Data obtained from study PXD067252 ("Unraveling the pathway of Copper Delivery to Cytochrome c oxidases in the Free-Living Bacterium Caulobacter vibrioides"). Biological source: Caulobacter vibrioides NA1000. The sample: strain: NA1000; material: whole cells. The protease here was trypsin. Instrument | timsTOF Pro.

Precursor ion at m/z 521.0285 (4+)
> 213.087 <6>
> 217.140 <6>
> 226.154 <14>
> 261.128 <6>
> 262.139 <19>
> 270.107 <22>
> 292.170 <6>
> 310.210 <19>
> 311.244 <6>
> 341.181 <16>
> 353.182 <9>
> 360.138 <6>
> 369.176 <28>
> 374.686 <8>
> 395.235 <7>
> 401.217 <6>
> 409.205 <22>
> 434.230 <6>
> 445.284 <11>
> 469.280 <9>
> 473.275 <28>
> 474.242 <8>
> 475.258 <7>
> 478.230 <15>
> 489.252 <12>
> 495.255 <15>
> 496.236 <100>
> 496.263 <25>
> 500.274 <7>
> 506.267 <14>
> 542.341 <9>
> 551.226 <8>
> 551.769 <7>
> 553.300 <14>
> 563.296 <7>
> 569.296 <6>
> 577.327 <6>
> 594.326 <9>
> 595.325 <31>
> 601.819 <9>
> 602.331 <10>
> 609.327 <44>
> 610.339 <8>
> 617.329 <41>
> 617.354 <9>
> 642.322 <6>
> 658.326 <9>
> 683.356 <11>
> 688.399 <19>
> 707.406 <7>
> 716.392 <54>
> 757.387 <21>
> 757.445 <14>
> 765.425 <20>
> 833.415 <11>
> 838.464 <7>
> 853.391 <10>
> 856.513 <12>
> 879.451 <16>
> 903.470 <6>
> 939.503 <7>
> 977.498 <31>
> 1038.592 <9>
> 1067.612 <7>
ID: DYKPIVYPKPDGVISFDK (99%)
PTMs: none
Molecular formula: C99H149N21O28
Matched intensity: 62%
Backbone bonds with an ion: 10 of 17
Protein: Electron transfer flavoprotein-ubiquinone oxidoreductase (fzeA, A0A0H3C7Z9)
Position in protein: 442-459
Protein's organism: Caulobacter vibrioides
Precursor neutral mass: 2080.085 Da
Residues the ladder does not order: D1-I5, P10-D11, G12-V13, D17-K18
Fragment ions:
- int PD, 213.087
- int KP, 226.154
- y2, 262.139
- int PDG, 270.107
- int PIV, 310.210
- int KPD, 341.181
- int PDGV, 369.176
- y3, 409.205
- int PIVY, 473.275
- y4-H2O, 478.230
- y9^2+, 489.252
- int PKPDG, 495.255
- y4, 496.236
- y10^2+, 553.300
- int PDGVIS, 569.296
- int PKPDGV, 594.326
- y11^2+, 601.819
- y5, 609.327
- b5, 617.329
- y12^2+, 683.356
- a6, 688.399
- b6, 716.392
- y7, 765.425
- b7, 879.451
- y9, 977.498